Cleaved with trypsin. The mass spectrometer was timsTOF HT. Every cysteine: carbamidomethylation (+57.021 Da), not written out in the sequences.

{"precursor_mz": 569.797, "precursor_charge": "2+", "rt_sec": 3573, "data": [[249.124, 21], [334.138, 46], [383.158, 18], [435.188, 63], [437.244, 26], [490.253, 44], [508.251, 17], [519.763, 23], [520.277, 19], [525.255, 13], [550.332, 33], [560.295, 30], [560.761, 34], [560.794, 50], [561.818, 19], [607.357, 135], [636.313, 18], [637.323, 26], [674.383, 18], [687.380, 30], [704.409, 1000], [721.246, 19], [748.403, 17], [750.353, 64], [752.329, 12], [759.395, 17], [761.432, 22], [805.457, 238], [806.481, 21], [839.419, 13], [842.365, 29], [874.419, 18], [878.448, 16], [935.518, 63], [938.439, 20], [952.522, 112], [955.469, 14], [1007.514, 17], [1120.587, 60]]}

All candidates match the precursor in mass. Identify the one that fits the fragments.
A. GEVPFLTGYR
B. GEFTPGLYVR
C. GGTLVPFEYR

Chosen: B (GEFTPGLYVR). Count of matched b and y ions: 1 for A, 8 for B and 0 for C.

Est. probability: 0.99
Peak assignments:
int FT: 249.124
b3: 334.138
b4: 435.188
y3: 437.244
y4: 550.332
prec-H2O^2: 560.794
y5: 607.357
y6-NH3: 687.380
y6: 704.409
y7: 805.457
y8: 952.522